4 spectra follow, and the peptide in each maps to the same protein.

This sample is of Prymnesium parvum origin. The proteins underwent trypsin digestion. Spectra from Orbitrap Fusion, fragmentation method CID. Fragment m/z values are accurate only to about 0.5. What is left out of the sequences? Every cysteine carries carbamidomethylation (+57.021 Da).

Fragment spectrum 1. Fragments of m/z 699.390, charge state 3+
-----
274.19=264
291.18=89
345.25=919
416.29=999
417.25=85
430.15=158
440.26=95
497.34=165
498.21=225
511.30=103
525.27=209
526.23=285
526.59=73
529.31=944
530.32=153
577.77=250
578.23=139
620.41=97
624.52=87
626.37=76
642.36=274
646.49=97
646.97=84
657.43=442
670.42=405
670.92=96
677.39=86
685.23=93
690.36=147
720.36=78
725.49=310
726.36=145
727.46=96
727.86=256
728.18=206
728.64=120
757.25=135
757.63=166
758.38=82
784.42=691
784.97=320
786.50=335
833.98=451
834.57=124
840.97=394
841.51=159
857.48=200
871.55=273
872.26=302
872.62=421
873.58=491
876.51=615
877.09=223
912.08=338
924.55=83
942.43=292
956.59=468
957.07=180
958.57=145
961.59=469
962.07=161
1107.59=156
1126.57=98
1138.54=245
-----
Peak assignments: 274.19 = y2+, 345.25 = y3+, 416.29 = y4+, 417.25 = y4+ 13C, 430.15 = b5+, 529.31 = y5+ or b6+, 577.77 = y11++, 620.41 = b13++, 642.36 = b7+, 646.97 = b14-H2O++, 657.43 = y6+, 670.42 = y13++, 720.36 = b15++, 727.86 = y14++, 784.42 = y15++ or b16++, 786.50 = y7+, 833.98 = y16++, 840.97 = b17++, 857.48 = y8+, 876.51 = b18++, 912.08 = b19++, 924.55 = b10-H2O+, 956.59 = y19++, 958.57 = y9+, 961.59 = b20++
Call: AISSAVLDGKPVTAEQLAAVR
Conf.: 99%

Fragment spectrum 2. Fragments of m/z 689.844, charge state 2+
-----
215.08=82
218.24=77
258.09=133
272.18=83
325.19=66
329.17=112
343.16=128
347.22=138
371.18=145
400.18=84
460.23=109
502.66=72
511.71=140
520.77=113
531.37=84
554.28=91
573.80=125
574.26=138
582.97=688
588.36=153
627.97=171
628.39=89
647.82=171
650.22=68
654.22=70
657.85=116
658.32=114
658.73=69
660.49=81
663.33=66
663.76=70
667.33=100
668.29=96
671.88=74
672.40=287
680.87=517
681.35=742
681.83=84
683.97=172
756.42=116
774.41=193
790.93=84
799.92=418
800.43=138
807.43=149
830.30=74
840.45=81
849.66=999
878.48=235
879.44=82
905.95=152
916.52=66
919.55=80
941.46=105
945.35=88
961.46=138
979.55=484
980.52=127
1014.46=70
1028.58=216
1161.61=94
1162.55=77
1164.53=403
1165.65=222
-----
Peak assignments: 215.08 = b2+, 218.24 = y2+, 272.18 = b3+, 329.17 = y3-H2O+, 347.22 = y3+, 400.18 = b4+, 460.23 = y4+, 531.37 = y5+, 554.28 = b6-H2O+ or y10++, 582.97 = y11++, 660.49 = y6+, 680.87 = prec-H2O++, 807.43 = y7+, 830.30 = b8-H2O+, 878.48 = y8+, 879.44 = y8+ 13C, 919.55 = b9+, 961.46 = y9-H2O+, 979.55 = y9+, 980.52 = y9+ 13C, 1014.46 = b10-H2O+, 1161.61 = b11+, 1162.55 = b11+ 13C, 1164.53 = y11+, 1165.65 = y11+ 13C
Call: TLGQTAM[Oxidation]EALEAK
Conf.: 99%

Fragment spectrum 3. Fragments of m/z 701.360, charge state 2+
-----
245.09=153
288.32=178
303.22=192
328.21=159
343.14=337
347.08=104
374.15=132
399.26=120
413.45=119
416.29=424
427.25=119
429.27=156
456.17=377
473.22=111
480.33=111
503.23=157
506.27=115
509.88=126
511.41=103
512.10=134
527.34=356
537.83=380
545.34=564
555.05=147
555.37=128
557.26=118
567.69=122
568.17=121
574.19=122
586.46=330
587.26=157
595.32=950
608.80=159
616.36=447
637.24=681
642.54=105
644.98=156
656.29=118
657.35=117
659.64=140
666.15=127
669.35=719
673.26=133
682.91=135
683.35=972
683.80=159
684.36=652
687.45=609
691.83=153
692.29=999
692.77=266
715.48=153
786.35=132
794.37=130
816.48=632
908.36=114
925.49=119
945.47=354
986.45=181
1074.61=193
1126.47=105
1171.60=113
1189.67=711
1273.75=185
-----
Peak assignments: 303.22 = y2+, 328.21 = b3+, 399.26 = y3-NH3+, 416.29 = y3+, 429.27 = a4+, 473.22 = y8++, 527.34 = y4-H2O+, 537.83 = y9++, 545.34 = y4+, 586.46 = b5+ or y10-H2O++, 595.32 = y10++, 616.36 = y5+, 644.98 = y11++, 687.45 = y6+, 692.29 = prec-H2O++, 715.48 = b6+, 786.35 = b7+, 816.48 = y7+, 945.47 = y8+, 986.45 = b9+, 1074.61 = y9+, 1171.60 = y10-H2O+, 1189.67 = y10+
Call: IVDEEEAAELRK
Conf.: 99%

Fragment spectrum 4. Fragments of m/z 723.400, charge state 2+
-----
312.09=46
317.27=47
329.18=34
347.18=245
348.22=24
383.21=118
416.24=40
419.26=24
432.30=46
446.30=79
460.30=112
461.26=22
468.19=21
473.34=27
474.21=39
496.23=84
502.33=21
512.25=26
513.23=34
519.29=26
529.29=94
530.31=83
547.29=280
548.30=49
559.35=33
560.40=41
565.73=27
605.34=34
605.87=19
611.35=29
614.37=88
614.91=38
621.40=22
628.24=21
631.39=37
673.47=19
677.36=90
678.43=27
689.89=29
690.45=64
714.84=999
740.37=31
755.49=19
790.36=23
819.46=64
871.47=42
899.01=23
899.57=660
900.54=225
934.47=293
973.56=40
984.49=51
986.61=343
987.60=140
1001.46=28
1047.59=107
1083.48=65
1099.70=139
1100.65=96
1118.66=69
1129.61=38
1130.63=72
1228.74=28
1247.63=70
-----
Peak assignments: 317.27 = y3+, 329.18 = b3-H2O+, 347.18 = b3+, 416.24 = y4+, 432.30 = a4+, 460.30 = b4+, 461.26 = b4+ 13C, 473.34 = y5+, 519.29 = a5+, 529.29 = b5-H2O+, 547.29 = b5+, 548.30 = b5+ 13C, 560.40 = y6+, 614.37 = y12++, 673.47 = y7+, 714.84 = prec-H2O++, 755.49 = b7-H2O+, 899.57 = y9+, 900.54 = y9+ 13C, 973.56 = b9+, 986.61 = y10+, 987.60 = y10+ 13C, 1099.70 = y11+, 1100.65 = y11+ 13C, 1129.61 = b11+, 1228.74 = b12+
Call: FAQLSPELSGVVAK
Conf.: 99%

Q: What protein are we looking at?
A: Uncharacterized protein (AB1Y20_003908, A0AB34J558).

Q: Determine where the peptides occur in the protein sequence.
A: AISSAVLDGKPVTAEQLAAVR (292-312), IVDEEEAAELRK (609-620), TLGQTAMEALEAK (694-706), FAQLSPELSGVVAK (998-1011).

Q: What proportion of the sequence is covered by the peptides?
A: 6% (60 of 1054 residues).